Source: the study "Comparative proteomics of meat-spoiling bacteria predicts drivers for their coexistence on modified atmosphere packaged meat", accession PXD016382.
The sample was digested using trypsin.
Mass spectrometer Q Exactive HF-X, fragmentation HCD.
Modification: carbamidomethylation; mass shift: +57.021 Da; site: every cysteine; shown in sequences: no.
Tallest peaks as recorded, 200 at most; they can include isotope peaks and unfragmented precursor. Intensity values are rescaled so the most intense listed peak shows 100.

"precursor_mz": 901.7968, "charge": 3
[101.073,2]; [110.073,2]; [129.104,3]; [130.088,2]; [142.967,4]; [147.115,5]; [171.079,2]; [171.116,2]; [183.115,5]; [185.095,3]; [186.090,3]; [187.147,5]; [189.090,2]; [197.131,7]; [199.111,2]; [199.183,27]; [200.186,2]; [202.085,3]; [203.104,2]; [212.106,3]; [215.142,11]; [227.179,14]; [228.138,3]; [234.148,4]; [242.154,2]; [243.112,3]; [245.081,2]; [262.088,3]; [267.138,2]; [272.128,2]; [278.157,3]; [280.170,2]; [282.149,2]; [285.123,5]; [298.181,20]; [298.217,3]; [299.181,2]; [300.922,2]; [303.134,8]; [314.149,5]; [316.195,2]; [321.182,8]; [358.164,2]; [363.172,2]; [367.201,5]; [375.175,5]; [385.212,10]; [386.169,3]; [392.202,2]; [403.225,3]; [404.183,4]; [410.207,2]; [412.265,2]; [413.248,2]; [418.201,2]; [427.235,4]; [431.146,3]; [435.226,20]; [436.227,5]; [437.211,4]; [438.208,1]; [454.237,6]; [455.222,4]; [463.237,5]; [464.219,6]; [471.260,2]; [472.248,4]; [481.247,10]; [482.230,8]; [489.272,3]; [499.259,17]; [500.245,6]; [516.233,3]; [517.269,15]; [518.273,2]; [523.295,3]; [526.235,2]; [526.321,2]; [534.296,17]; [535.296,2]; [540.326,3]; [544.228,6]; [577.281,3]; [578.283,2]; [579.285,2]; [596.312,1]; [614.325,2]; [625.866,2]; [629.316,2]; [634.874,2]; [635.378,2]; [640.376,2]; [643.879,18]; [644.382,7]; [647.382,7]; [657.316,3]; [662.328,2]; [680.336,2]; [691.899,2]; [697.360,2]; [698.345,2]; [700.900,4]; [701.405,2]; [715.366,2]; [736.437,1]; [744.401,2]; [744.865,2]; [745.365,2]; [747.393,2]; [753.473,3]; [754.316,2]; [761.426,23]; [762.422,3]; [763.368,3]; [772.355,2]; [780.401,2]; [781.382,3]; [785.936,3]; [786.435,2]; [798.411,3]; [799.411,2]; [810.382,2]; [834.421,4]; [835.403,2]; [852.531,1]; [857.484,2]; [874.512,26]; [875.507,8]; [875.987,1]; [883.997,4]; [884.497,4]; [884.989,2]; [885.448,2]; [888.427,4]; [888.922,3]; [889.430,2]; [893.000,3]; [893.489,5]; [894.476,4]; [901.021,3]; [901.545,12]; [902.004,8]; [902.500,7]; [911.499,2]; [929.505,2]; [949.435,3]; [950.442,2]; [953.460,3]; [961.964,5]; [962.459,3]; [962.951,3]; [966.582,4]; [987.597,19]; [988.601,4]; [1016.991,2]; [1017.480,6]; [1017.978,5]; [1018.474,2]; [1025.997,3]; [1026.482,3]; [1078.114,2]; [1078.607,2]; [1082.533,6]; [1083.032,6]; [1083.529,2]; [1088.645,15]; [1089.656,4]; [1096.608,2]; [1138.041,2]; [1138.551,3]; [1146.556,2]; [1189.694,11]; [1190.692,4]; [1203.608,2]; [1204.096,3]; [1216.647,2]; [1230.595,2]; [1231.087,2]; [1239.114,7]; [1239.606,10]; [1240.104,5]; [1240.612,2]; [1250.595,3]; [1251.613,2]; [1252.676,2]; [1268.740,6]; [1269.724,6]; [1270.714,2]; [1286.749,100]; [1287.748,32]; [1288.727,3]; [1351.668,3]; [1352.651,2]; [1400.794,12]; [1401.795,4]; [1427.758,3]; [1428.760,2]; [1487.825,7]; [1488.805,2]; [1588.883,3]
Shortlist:
#1 LIANQLQFGVMHTGMIDSGINANMK - confident, 99%
Modifications: none | Calculated monoisotopic mass: 2702.3342 Da | Explained intensity: 19% | Bond coverage: 18 of 24 | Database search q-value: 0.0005 | Order not fixed by the main ion series: G9-V10, G14-D17, G19-I20
Matched peaks: 101.073 imm. Q, 110.073 imm. H, 129.104 y1-H2O, 130.088 y1-NH3, 147.115 y1, 199.183 a2, 200.186 a2 isotope, 227.179 b2, 278.157 y2, 298.217 b3, 375.175 y3-NH3, 392.202 y3, 412.265 b4, 463.237 y4, 523.295 b5-NH3, 540.326 b5, 577.281 y5, 744.865 y14 2+, 745.365 y14 2+ isotope, 747.393 y7, 810.382 y15 2+, 834.421 y8, 888.427 y17 2+, 888.922 y17 2+ isotope, 889.430 y17 2+ 2nd isotope, 911.499 b8-NH3, 953.460 y18-NH3 2+, 961.964 y18 2+, 962.459 y18 2+ isotope, 1016.991 y19-H2O 2+, 1017.480 y19-NH3 2+, 1017.978 y19-NH3 2+ isotope, 1018.474 y19-NH3 2+ 2nd isotope, 1025.997 y19 2+, 1082.533 y20 2+, 1083.032 y20 2+ isotope, 1083.529 y20 2+ 2nd isotope, 1138.041 y21-NH3 2+, 1138.551 y21-NH3 2+ isotope, 1146.556 y21 2+, 1230.595 y23-NH3 2+, 1231.087 y23-NH3 2+ isotope, 1239.114 y23 2+, 1239.606 y23 2+ isotope, 1240.104 y23 2+ 2nd isotope, 1240.612 y23 2+ 3rd isotope, 1250.595 y12, 1351.668 y13
Likely also present: LTTSNPTTLLNIVNSSK [z=2] - 215.142 b2, 234.148 y2, 321.182 y3, 403.225 b4, 435.226 y4, 517.269 b5, 534.296 y5, 614.325 b6, 647.382 y6, 761.426 y7, 874.512 y8, 929.505 b9, 987.597 y9, 1088.645 y10, 1189.694 y11, 1269.724 b12, 1286.749 y12, 1400.794 y13, 1487.825 y14, 1588.883 y15